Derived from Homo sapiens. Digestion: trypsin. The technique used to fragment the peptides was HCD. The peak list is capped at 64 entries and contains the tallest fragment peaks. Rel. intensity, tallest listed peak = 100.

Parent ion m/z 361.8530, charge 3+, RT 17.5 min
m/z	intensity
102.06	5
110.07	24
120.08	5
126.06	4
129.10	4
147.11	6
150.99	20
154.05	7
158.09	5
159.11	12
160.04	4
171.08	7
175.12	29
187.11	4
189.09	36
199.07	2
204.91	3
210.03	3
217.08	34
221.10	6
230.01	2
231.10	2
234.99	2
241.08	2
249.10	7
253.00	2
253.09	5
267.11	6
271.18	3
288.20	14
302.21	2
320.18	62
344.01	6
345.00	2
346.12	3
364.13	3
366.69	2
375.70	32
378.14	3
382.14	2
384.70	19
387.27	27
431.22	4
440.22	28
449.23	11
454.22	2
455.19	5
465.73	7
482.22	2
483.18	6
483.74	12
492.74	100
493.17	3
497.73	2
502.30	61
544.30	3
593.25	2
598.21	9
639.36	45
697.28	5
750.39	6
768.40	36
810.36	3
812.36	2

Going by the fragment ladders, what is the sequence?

Neutral mass 1082.537 Da (precursor m/z 361.8530, 3+).

Reading from the C-terminal end, the y series starts at water plus a proton (19.018):
y1 175.12: +156.10 = R
y2 288.20: +113.08 = L/I
y3 387.27: +99.07 = V
y4 502.30: +115.03 = D
y5 639.36: +137.06 = H
y6 768.40: +129.04 = E
From the last y ion to the whole peptide (MH+): 315.14 = residues not identified by this step

b ions read from the N-terminal end; the starting point is a proton (1.007):
b2 187.11: +186.10 = a gap, perhaps S + V
b 697.28: +510.17 = residues not identified by this step
Step from the final b ion to the whole peptide (MH+ - H2O): 368.25 = residues not identified by this step

Across the two ladders, b 187.11 to the complement of y 768.40: 129.04 = E

The steps fix [186.10]EEHDVLR, where a mass stands for residues that they leave open. Leu and Ile weigh the same, so both are written L.

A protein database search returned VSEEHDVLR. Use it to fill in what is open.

- VS: calculated 186.100, observed 186.10
Whole peptide: calculated 1082.536 Da, measured 1082.537.

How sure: 0.99
Fragment ions:
175.12  y1
288.20  y2
387.27  y3
502.30  y4
639.36  y5
320.18  y5^2
768.40  y6
384.70  y6^2
449.23  y7^2
492.74  y8^2
187.11  b2
697.28  b6
158.09  y1-NH3
271.18  y2-NH3
750.39  y6-H2O
375.70  y6-H2O^2
440.22  y7-H2O^2
483.74  y8-H2O^2
159.11  a2
189.09  SE-CO internal
199.07  SE-H2O internal
217.08  SE internal
249.10  EH-H2O internal
253.09  HD internal
267.11  EH internal
346.12  SEE internal
364.13  EHD-H2O internal
382.14  EHD internal
483.18  SEEH internal
102.06  immonium E
110.07  immonium H